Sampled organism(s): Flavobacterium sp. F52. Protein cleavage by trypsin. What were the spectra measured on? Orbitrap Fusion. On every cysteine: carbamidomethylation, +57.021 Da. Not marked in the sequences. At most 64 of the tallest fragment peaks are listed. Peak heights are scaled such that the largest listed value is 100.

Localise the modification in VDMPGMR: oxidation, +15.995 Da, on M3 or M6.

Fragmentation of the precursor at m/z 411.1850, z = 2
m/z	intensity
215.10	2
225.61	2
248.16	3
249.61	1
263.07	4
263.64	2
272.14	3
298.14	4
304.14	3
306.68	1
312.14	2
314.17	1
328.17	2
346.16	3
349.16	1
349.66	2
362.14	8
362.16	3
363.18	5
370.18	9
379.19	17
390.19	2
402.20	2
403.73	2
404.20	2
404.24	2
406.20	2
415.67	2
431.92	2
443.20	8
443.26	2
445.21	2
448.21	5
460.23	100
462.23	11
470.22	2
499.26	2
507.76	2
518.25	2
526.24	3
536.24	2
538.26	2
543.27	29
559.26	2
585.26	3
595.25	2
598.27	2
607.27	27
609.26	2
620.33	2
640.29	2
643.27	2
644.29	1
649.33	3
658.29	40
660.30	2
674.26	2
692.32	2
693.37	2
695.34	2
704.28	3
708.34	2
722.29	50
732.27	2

M3, not M6, is consistent with b3 at 362.14, y3 at 363.18 and y4 at 460.23. The peptide is VDM[Oxidation]PGMR; the site is M3.

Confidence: near certain, 99%
Ion assignments: 215.10 b2 | 263.07 int. DM[Oxidation] | 272.14 y5-CH4SO²⁺ | 298.14 b3-CH4SO | 304.14 y5²⁺ | 346.16 y3-NH3 | 362.14 b3 | 363.18 y3 | 379.19 p-CH4SO²⁺ | 443.20 y4-NH3 | 460.23 y4 | 543.27 y5-CH4SO | 607.27 y5 | 658.29 y6-CH4SO | 704.28 y6-H2O | 722.29 y6